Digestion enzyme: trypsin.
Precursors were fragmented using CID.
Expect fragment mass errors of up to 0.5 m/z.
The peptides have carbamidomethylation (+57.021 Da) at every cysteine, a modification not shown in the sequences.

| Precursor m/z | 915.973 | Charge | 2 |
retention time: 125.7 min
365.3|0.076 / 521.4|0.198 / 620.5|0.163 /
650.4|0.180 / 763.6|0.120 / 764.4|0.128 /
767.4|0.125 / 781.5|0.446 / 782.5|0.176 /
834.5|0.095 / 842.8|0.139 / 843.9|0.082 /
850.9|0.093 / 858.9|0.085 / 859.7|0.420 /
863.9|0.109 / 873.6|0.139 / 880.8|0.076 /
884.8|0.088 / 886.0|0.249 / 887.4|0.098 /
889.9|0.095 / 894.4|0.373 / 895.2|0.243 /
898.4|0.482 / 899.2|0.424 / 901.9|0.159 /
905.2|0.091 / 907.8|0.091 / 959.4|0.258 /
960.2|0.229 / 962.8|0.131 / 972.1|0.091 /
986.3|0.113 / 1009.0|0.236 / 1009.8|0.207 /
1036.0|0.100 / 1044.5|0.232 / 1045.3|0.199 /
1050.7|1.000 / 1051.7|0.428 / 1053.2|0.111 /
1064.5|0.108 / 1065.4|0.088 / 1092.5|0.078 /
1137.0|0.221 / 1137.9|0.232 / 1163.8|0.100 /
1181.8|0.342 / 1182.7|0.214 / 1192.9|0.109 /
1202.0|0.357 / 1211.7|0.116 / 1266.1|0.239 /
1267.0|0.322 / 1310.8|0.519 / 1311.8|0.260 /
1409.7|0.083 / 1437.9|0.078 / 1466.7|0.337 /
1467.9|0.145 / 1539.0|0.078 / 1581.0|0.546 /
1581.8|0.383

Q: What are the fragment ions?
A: 620.5 (y6) | 1050.7 (y9) | 1181.8 (y10) | 1310.8 (y11) | 1409.7 (y12) | 1466.7 (y13) | 1581.0 (y14) | 859.7 (y15 2+) | 365.3 (b3) | 521.4 (b5) | 650.4 (b6) | 781.5 (b7) | 1211.7 (b10) | 1163.8 (y10-H2O) | 763.6 (b7-H2O) | 764.4 (b7-NH3) | 782.5 (b7 isotope) | 1051.7 (y9 isotope) | 1182.7 (y10 isotope) | 1311.8 (y11 isotope) | 1467.9 (y13 isotope) | 1581.8 (y14 isotope)

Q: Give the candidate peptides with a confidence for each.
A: LHNGVEMPWFGLGVFK [almost certain]

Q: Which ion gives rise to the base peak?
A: m/z 1050.7 is assigned as y9, that is, the last 9 residues (PWFGLGVFK), charge 1+.

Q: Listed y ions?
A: y6, y9, y10, y11, y12, y13, y14 and y15.

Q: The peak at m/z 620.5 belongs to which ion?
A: The identity of the m/z 620.5 peak is y6: the last 6 residues (GLGVFK), charge 1+.

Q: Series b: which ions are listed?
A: b3, b5, b6, b7 and b10.